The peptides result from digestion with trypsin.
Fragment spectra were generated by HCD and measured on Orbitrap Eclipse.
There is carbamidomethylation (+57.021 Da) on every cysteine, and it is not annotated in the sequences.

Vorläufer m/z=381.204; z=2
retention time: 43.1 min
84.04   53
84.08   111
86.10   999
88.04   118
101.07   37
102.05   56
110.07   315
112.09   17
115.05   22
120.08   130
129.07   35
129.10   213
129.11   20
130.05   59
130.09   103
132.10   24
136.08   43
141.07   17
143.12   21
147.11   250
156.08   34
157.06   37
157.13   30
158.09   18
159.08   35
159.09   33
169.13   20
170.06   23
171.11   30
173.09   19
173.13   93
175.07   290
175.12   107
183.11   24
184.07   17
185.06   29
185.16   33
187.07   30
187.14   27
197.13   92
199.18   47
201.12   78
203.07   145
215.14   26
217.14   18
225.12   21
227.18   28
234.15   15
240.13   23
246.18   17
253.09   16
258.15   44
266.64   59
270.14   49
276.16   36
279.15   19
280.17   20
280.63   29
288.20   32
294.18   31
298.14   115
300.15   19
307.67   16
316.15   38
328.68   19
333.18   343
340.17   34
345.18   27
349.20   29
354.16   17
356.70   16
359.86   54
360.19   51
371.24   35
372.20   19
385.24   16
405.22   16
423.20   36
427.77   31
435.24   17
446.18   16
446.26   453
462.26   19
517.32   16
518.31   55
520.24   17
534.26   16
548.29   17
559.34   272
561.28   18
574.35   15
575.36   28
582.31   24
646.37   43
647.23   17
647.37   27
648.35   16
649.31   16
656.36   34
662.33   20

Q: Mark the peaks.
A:
- 147.11: y1
- 276.16: y2
- 333.18: y3
- 446.26: y4
- 559.34: y5
- 280.17: y5(2+)
- 646.37: y6
- 203.07: b2
- 316.15: b3
- 129.10: y1-H2O
- 130.09: y1-NH3
- 258.15: y2-H2O
- 185.06: b2-H2O
- 298.14: b3-H2O
- 88.04: a1
- 175.07: a2
- 372.20: parent-H2O(2+)
- 143.12: internal LG-CO
- 159.08: internal GE-CO
- 171.11: internal LG
- 173.13: internal SL-CO
- 183.11: internal SL-H2O
- 187.07: internal GE
- 199.18: internal LL-CO
- 201.12: internal SL
- 227.18: internal LL
- 300.15: internal LGE
- 84.04: E-H2O immonium
- 84.08: K-NH3 immonium
- 86.10: L/I immonium
- 102.05: E immonium

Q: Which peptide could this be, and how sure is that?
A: DSLLGEK
P(correct): 99%

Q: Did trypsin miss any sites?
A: None were missed.